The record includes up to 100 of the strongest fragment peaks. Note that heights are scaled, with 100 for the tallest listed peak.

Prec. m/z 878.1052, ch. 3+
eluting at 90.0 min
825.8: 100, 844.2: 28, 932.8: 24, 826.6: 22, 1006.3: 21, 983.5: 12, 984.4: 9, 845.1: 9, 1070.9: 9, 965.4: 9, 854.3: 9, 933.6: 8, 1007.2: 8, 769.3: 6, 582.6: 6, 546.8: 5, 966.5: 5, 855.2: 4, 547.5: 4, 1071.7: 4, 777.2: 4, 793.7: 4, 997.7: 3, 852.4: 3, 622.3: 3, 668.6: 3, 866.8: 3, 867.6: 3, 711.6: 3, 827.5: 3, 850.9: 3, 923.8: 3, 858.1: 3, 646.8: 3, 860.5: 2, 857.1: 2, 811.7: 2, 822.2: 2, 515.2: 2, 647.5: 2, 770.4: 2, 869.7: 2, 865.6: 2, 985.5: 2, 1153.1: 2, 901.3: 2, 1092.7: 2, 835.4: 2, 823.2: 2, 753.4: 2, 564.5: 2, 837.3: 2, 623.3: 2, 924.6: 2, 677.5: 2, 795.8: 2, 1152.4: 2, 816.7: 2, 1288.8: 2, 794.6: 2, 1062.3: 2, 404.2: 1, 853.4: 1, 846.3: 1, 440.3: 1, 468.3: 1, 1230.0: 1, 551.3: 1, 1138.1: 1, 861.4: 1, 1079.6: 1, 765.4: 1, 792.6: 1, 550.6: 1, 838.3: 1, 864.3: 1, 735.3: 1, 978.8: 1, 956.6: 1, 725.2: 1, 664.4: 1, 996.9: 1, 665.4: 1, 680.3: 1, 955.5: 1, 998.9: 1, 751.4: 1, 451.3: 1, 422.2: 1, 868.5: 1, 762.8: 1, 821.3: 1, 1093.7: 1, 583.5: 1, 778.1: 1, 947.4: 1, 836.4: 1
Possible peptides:
  AEEYEFLTPMEEAPK[+304.2071]GM[+15.9949]LAR (favoured)
  AEEYEFLTPMEEAP[+15.9949]K[+304.2071]GMLAR (outside chance)
Species: Rattus norvegicus | Measured neutral mass: 2631.294 Da
Ion assignments for the first candidate: 825.8 = y12++; 932.8 = y14++; 1006.3 = y15++; 983.5 = b8; 984.4 = b8 isotope; 1070.9 = y16++; 965.4 = b8-H2O; 769.3 = b6; 582.6 = y8++; 546.8 = y7++; 966.5 = b8-H2O isotope; 777.2 = y11++; 622.3 = b5; 711.6 = y10++; 770.4 = b6 isotope; 623.3 = b5 isotope

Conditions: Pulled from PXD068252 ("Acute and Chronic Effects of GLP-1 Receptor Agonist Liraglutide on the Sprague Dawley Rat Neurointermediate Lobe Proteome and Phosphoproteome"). Biological source: Rattus norvegicus. Conditions of this sample: material: neurointermediate lobe of pituitary; strain: Sprague Dawley; fraction: 12. Protein digestion was performed with trypsin. Spectra were recorded on Orbitrap Fusion Lumos using CID fragmentation. Fragment masses are of low resolution, good to about 0.5 m/z.